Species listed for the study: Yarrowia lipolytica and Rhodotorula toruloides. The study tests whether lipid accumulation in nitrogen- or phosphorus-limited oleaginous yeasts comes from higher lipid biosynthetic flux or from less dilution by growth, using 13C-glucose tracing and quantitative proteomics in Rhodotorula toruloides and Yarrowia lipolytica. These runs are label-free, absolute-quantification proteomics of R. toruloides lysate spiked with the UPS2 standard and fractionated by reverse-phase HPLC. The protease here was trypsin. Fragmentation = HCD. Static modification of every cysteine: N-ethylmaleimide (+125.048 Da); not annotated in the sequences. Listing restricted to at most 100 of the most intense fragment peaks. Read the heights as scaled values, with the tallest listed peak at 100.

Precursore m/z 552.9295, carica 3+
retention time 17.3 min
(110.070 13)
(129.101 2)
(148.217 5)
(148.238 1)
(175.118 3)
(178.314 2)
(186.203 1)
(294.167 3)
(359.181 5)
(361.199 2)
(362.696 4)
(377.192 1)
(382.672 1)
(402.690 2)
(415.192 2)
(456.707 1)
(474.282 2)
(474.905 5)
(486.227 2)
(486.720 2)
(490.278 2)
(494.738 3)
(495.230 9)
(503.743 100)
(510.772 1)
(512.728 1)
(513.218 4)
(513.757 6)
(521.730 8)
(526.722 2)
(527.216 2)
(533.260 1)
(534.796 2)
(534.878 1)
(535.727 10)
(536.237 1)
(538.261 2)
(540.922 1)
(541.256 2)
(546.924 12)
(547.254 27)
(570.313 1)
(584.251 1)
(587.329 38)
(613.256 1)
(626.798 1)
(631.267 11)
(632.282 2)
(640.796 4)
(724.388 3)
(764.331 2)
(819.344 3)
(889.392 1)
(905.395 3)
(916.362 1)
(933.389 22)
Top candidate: REETDTSNHPLW[Oxidation]R [90%]
Chemical formula: C69H105N23O25; Precursor error: +0.9 ppm
Marked peaks: 110.070 imm H, 175.118 y1, 294.167 y4 2+, 359.181 y2-H2O, 362.696 y5 2+, 377.192 y2, 415.192 b3, 490.278 y3, 513.757 y8 2+, 526.722 b9-H2O 2+, 527.216 b9-NH3 2+, 535.727 b9 2+, 546.924 parent-H2O 3+, 547.254 parent-NH3 3+, 584.251 b10 2+, 587.329 y4, 613.256 b5-H2O, 631.267 b5, 632.282 b11-NH3 2+, 640.796 b11 2+, 724.388 y5, 819.344 b7, 905.395 a8, 916.362 b8-NH3, 933.389 b8